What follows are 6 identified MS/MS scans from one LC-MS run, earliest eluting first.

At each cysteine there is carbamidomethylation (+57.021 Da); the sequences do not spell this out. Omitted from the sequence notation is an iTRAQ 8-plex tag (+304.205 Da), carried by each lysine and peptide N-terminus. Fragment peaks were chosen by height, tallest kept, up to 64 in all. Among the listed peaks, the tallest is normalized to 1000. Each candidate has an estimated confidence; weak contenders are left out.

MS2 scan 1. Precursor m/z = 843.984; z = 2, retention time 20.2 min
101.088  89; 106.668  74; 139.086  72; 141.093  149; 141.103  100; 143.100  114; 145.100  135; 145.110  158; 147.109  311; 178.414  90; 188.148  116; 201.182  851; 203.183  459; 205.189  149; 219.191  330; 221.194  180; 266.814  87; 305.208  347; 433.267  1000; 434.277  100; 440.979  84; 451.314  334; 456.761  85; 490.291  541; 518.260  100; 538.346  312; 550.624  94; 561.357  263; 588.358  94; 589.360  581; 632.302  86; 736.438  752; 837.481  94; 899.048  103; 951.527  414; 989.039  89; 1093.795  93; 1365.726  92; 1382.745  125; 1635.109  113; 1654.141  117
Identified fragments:
mz,ion
451.314,y1 +K
538.346,y2 +S
433.267,b1 +Q
490.291,b2 +G
589.360,b3 +V
736.438,b4 +F
837.481,b5 +T
951.527,b6 +N
561.357,a3
Peptide: QGVFTNPTSK [99%]
Chemical formula: C61[13C]14H123N19[15N]2O22
Theoretical neutral mass: 1685.9562 Da
Stretches of unproven order: P7-T8

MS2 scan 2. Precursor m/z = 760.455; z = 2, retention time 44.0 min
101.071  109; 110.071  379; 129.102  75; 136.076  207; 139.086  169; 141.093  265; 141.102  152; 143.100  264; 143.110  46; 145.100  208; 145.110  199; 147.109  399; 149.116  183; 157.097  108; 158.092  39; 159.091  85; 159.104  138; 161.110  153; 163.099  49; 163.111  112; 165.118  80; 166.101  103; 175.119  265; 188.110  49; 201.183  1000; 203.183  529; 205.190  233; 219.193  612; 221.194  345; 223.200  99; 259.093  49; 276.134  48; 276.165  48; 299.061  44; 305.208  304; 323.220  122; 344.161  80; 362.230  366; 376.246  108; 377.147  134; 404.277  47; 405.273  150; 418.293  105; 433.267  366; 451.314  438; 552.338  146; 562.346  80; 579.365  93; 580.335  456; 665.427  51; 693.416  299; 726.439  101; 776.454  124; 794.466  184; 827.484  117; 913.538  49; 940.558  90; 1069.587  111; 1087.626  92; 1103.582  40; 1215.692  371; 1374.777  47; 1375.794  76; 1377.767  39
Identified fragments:
mz,ion
451.314,y1 +K
579.365,y2 +Q
726.439,y3 +F
827.484,y4 +T
940.558,y5 +L
1087.626,y6 +F
362.230,b1 +G
433.267,b2 +A
580.335,b3 +F
693.416,b4 +L
794.466,b5 +T
1069.587,b7 +FQ
562.346,y2-NH3
776.454,b5-H2O
405.273,a2
552.338,a3
101.071,imm Q
305.208,cleaved tag
Peptide: GAFLTFQK [99%]
Chemical formula: C58[13C]14H114N16[15N]2O17
Theoretical neutral mass: 1518.9020 Da
Stretches of unproven order: none

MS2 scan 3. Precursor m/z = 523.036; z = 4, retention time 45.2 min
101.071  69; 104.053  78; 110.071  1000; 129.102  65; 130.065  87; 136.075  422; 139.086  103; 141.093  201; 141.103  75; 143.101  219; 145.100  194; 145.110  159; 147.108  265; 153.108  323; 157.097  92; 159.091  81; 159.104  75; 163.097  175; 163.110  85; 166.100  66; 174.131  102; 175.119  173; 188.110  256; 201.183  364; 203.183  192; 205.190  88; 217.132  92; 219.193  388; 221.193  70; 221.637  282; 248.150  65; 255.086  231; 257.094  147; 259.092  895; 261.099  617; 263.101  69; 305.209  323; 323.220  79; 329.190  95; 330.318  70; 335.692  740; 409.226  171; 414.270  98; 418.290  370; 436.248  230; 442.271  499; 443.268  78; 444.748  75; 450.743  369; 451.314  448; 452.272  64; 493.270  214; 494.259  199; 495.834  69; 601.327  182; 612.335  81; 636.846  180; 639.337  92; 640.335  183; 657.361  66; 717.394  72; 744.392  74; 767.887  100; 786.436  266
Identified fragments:
mz,ion
175.119,y1 +R
329.190,y3 +PG
450.743,y9++
494.259,y10++ +S
601.327,y12++ +LT
636.846,y13++ +A
767.887,y15++ +DF
442.271,b1 +H
221.637,b1++
335.692,b3++ +ID
409.226,b4++ +F
444.748,b5++ +A
717.394,b10++
639.337,y7-NH3
414.270,a1
110.071,imm H
Peptide: HIDFALTSPFGGGRPGR [99%]
Chemical formula: C87[13C]7H145N28[15N]O25
Theoretical neutral mass: 2088.1172 Da
Stretches of unproven order: L6-T7, P9-F10, G11-R14, P15-G16

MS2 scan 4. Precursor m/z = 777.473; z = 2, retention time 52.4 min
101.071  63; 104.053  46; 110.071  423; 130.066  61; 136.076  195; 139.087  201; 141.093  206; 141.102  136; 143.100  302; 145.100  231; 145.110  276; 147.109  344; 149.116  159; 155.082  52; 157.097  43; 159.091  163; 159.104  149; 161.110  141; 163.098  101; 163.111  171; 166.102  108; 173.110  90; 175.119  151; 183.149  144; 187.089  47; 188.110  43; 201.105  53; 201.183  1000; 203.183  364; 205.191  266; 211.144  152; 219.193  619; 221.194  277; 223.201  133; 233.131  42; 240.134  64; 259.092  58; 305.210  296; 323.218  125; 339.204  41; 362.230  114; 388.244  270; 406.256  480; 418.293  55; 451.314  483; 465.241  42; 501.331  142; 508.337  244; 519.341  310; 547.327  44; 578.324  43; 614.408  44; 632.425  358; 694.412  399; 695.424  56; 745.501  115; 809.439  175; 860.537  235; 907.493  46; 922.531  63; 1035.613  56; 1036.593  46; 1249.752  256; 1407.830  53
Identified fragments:
mz,ion
451.314,y1 +K
508.337,y2 +G
694.412,y3 +W
809.439,y4 +D
922.531,y5 +I
1035.613,y6 +I
406.256,b1 +T
519.341,b2 +I
632.425,b3 +I
745.501,b4 +I
860.537,b5 +D
501.331,b2-H2O
614.408,b3-H2O
159.091,imm W
305.210,cleaved tag
Peptide: TIIIDWGK [90%]
Chemical formula: C59[13C]14H120N16[15N]2O18
Theoretical neutral mass: 1552.9438 Da
Stretches of unproven order: none

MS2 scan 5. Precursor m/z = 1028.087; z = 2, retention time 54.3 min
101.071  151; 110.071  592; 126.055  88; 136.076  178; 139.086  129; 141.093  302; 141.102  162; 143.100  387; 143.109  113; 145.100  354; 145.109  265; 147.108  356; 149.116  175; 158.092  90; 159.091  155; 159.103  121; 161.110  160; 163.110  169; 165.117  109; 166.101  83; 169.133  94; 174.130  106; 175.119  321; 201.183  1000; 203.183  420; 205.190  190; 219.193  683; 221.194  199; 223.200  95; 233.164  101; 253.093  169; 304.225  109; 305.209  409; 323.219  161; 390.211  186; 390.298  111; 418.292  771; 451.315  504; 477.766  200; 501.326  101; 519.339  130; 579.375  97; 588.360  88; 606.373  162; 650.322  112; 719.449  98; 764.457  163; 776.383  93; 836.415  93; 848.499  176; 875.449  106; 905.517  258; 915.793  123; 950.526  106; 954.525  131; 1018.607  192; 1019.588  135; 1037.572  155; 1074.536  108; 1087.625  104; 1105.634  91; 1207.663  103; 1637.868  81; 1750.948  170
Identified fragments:
mz,ion
451.315,y1 +K
579.375,y2 +Q
764.457,y4 +GQ
950.526,y5 +W
1037.572,y6 +S
1207.663,y8 +GI
1637.868,y12
418.292,b1 +L
519.339,b2 +T
606.373,b3 +S
719.449,b4 +L
848.499,b5 +E
905.517,b6 +G
1018.607,b7 +I
1105.634,b8 +S
501.326,b2-H2O
588.360,b3-H2O
1087.625,b8-H2O
390.298,a1
101.071,imm Q
159.091,imm W
305.209,cleaved tag
Peptide: LTSLEGISWGQQK [99%]
Chemical formula: C78[13C]14H151N23[15N]2O27
Theoretical neutral mass: 2054.1622 Da
Stretches of unproven order: G10-Q11

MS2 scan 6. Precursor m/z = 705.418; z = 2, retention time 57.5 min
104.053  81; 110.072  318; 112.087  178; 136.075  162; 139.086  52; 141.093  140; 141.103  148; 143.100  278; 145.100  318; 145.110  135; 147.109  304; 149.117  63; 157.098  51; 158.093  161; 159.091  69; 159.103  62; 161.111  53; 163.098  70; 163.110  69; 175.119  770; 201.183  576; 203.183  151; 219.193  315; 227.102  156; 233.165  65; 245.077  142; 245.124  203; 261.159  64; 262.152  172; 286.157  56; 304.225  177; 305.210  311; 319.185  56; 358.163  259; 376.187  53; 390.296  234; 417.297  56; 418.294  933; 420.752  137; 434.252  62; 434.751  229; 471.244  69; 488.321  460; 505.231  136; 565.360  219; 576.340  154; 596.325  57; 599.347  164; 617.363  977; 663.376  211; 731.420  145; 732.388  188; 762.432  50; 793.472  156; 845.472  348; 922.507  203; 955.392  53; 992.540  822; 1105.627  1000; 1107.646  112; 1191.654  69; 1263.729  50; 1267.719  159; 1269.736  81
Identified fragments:
mz,ion
175.119,y1 +R
262.152,y2 +S
488.321,y4 +LL
617.363,y5 +E
732.388,y6 +D
845.472,y7 +L
992.540,y8 +F
418.294,b1 +I
565.360,b2 +F
793.472,b4 +LD
922.507,b5 +E
158.093,y1-NH3
245.124,y2-NH3
599.347,y5-H2O
390.296,a1
233.165,int(FL-CO)
245.077,int(DE)
261.159,int(FL)
358.163,int(LDE)
376.187,int(FLD)
471.244,int(LDEL)
505.231,int(FLDE)
112.087,imm R-NH3
305.210,cleaved tag
Peptide: IFLDELLSR [99%]
Chemical formula: C58[13C]7H108N15[15N]O18
Theoretical neutral mass: 1408.8233 Da
Stretches of unproven order: none

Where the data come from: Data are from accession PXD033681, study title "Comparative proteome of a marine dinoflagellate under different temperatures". The analysed material came from Prorocentrum donghaiense. Sample details: material: cells; medium: K medium in filtered seawater (30 psu); itraq mix: 19, 22, 25 and 28 °C, two biological replicates each. Proteins were cut into peptides with trypsin. Measured on Q Exactive (HCD).